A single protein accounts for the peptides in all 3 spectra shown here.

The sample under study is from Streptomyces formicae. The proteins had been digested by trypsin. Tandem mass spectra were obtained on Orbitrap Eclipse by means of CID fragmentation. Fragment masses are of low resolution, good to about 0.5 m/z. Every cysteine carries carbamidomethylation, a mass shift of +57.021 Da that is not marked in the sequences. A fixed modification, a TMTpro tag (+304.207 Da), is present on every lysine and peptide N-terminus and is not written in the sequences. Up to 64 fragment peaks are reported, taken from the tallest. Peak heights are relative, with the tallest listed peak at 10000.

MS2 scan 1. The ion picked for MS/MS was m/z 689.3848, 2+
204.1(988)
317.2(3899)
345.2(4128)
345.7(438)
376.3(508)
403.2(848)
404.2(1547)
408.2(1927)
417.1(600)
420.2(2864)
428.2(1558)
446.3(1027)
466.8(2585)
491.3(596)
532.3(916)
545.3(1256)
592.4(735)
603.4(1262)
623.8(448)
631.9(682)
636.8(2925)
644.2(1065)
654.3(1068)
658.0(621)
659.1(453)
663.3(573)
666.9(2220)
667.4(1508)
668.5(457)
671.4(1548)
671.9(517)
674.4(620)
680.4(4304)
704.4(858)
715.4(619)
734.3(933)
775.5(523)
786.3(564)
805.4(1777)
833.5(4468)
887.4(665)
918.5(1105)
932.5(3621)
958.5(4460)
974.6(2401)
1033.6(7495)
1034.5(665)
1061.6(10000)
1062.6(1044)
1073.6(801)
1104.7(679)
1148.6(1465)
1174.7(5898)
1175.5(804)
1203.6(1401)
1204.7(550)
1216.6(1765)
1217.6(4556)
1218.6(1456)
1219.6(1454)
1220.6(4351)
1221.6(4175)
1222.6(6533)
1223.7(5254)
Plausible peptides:
1) DATAAAIDAVR (high)
Peak identities: 345.2 (y3), 420.2 (b1), 491.3 (b2), 592.4 (b3), 644.2 (y6), 663.3 (b4), 680.4 (parent-H2O 2+), 715.4 (y7), 734.3 (b5), 786.3 (y8), 805.4 (b6), 887.4 (y9), 918.5 (b7), 958.5 (y10), 1033.6 (b8), 1034.5 (b8 isotope), 1104.7 (b9), 1203.6 (b10), 1204.7 (b10 isotope)

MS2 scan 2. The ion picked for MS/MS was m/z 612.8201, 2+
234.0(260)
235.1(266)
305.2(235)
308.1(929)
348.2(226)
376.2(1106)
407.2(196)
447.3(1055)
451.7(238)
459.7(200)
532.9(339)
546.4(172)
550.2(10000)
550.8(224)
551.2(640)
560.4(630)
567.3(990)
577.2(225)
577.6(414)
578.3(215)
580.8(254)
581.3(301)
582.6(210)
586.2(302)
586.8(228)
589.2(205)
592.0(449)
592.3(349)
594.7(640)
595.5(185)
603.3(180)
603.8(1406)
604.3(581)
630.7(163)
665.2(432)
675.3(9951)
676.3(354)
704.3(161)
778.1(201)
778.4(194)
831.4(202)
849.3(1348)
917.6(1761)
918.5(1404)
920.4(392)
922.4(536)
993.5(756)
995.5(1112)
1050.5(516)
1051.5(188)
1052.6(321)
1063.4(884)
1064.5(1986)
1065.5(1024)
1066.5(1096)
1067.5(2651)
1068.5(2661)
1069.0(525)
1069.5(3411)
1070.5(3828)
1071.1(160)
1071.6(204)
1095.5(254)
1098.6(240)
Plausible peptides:
1) AALDSCAGR (high)
Peak identities: 348.2 (a1), 376.2 (b1), 447.3 (b2), 550.2 (y5), 560.4 (b3), 603.8 (parent-H2O 2+), 665.2 (y6), 675.3 (b4), 676.3 (b4 isotope), 831.4 (y8-H2O), 849.3 (y8), 922.4 (b6), 993.5 (b7), 1050.5 (b8), 1051.5 (b8 isotope)

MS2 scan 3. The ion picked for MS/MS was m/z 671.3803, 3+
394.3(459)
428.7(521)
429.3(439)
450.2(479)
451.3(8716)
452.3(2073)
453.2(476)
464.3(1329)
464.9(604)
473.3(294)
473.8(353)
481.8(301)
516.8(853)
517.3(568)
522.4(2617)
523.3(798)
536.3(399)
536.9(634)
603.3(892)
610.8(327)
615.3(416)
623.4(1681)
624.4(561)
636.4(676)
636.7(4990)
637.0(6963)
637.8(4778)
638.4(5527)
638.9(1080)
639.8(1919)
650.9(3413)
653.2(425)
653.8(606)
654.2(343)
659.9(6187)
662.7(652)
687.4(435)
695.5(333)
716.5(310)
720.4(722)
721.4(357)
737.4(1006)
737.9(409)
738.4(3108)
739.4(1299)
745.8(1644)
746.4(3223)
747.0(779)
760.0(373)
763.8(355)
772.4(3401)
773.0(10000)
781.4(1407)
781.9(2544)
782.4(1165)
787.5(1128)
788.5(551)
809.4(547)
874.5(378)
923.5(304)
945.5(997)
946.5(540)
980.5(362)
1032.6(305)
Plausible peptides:
1) AVQLASASGNADTAK (high)
Peak identities: 451.3 (y1), 452.3 (y1 isotope), 464.3 (b7-H2O 2+), 473.3 (b7 2+), 516.8 (b8 2+), 522.4 (y2), 523.3 (y2 isotope), 603.3 (b3), 623.4 (y3), 624.4 (y3 isotope), 639.8 (y11-H2O 2+), 695.5 (b12 2+), 716.5 (b4), 738.4 (y4), 739.4 (y4 isotope), 746.4 (b13 2+), 772.4 (b14-H2O 2+), 781.4 (b14 2+), 787.5 (b5), 788.5 (b5 isotope), 809.4 (y5), 874.5 (b6), 923.5 (y6), 945.5 (b7), 946.5 (b7 isotope), 980.5 (y7), 1032.6 (b8)

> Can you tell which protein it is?
VWFA domain-containing protein (KY5_2810, A0A291Q8F1).

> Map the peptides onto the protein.
DATAAAIDAVR (85-95), AALDSCAGR (187-195), AVQLASASGNADTAK (394-408).

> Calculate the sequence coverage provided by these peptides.
The protein has 451 residues and they cover 35 of them (8%).